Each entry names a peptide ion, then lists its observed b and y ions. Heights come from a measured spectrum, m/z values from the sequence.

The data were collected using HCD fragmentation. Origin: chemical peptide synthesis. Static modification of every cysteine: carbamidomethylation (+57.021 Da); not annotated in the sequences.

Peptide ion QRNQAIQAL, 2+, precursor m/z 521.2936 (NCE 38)
132.102	404	y1
203.139	235	y2
264.138	299	b4^2
285.167	49	b2
299.656	257	b5^2
331.198	29	y3
356.198	37	b6^2
399.210	78	b3
455.746	16	b8^2
527.268	276	b4
598.306	999	b5
711.390	730	b6
839.448	323	b7
910.485	60	b8

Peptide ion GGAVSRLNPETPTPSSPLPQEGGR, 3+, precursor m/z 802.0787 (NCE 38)
115.050	8	b2
175.119	145	y1
186.087	122	b3
232.140	44	y2
285.156	47	b4
289.162	331	y3
322.162	174	y6^2
372.188	22	b5
378.212	21	b8^2
378.704	34	y7^2
418.204	126	y4
426.738	57	b9^2
427.230	26	y8^2
470.746	38	y9^2
528.289	176	b6
541.783	15	b11^2
546.263	79	y5
562.788	51	y11^2
641.373	92	b7
643.316	999	y6
755.416	720	b8
756.400	363	y7
852.469	36	b9
853.453	871	y8
940.485	266	y9
981.511	417	b10
1027.517	305	y10
1082.559	233	b11
1124.569	709	y11
1225.617	57	y12
1280.659	74	b13
1322.670	202	y13
1423.718	27	y14

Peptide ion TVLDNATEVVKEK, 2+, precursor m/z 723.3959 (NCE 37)
147.113	163	y1
201.123	999	b2
276.155	145	y2
314.207	23	b3
404.250	409	y3
429.234	91	b4
503.319	304	y4
509.282	26	y9^2
566.796	36	y10^2
602.387	203	y5
614.314	30	b6
623.338	66	y11^2
731.430	125	y6
832.477	318	y7
903.515	164	y8
1017.557	206	y9
1132.584	259	y10
1245.668	308	y11